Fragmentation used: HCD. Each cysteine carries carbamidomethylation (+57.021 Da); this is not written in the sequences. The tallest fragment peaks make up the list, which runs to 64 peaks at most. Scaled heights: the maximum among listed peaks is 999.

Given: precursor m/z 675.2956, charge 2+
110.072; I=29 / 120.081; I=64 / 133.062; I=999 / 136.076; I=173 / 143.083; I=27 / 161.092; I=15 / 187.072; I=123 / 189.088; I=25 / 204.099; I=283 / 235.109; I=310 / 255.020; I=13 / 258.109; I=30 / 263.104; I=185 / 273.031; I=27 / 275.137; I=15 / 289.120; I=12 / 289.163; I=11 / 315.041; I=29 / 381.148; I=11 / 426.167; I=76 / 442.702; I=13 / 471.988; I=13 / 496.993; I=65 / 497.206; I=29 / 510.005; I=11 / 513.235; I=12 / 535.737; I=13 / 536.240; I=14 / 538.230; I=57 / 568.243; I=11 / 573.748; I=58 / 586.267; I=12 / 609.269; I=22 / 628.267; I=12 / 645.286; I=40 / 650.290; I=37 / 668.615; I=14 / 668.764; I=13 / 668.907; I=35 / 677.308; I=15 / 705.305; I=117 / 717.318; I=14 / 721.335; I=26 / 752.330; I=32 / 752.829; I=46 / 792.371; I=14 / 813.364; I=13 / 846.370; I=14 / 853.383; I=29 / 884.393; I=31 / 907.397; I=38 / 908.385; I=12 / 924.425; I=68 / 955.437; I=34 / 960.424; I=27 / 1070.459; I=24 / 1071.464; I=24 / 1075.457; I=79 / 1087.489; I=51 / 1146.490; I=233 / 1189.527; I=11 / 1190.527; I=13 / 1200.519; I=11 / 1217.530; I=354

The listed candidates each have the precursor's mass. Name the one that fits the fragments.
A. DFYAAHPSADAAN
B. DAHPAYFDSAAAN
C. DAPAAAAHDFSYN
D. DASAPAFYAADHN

Selected: A, DFYAAHPSADAAN. Per candidate, the matched b and y ions number 19 for A, 10 for B, 4 for C and 6 for D.

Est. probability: 0.99
Explained peaks: 133.062 [y1], 1217.530 [b12], 235.109 [a2], 204.099 [y2], 1146.490 [b11], 263.104 [b2], 136.076 [Y immonium], 187.072 [y2-NH3], 705.305 [b6], 1075.457 [b10], 426.167 [b3], 924.425 [y10], 120.081 [F immonium], 573.748 [b11++], 538.230 [b10++], 1087.489 [y11], 645.286 [y7], 907.397 [y10-NH3], 258.109 [y3-NH3], 853.383 [y9], 110.072 [H immonium], 497.206 [b4], 960.424 [b9], 143.083 [int AA], 1071.464 [y11-NH3 iso1], 1070.459 [y11-NH3], 609.269 [b12++], 275.137 [y3], 677.308 [a6], 536.240 [y11-NH3++ iso1], 1190.527 [a12 iso1], 535.737 [y11-NH3++], 513.235 [int PSADAA], 628.267 [y7-NH3], 568.243 [b5], 1189.527 [a12]